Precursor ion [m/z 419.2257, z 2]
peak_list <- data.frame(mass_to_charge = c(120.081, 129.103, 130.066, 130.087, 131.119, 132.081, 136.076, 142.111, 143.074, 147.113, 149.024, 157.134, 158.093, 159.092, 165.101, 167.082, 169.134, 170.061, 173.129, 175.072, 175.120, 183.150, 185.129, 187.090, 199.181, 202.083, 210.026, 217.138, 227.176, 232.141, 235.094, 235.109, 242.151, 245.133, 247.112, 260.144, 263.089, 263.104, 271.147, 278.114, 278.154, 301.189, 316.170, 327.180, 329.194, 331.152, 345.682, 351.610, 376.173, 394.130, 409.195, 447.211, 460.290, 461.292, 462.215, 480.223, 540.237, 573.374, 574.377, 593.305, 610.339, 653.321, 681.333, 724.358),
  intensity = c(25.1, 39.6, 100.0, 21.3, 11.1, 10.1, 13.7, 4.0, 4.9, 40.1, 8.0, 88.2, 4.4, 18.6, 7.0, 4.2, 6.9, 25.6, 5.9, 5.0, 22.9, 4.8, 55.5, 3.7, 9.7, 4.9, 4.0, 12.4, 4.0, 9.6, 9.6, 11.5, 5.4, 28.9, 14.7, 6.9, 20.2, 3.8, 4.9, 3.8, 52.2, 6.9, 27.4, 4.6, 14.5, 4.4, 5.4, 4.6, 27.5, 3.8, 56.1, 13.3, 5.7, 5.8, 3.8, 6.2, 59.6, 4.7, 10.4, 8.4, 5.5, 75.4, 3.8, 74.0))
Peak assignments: {"129.103": "y1-H2O", "130.087": "y1-NH3", "147.113": "y1", "157.134": "a2", "185.129": "b2", "217.138": "int. IM-CO", "235.094": "int. MM-CO", "245.133": "int. IM", "260.144": "y2-H2O", "263.089": "int. MM", "278.154": "y2", "316.170": "int. AIM", "376.173": "int. IMM", "394.130": "int. MMM", "409.195": "y3", "447.211": "int. AIMM", "540.237": "y4", "653.321": "y5", "724.358": "y6"}
Peptide matches:
#1 LAIMMMK [99%]
Mods: none | Chemical formula: C36H68N8O8S3 | Calculated monoisotopic mass: 836.4322 Da | Protein match: Pescadillo homolog (PES1, O00541) | Residues: 535-541 | Order not fixed by the main ion series: none

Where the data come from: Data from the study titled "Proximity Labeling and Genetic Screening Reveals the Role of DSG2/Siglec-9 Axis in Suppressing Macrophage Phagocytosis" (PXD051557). Species: Homo sapiens. Conditions of this sample: strain: A375 melanoma cell line; material: cells; extract: streptavidin enrichment of biotinylated proteins. Protease: trypsin. These are HCD spectra acquired on Q Exactive.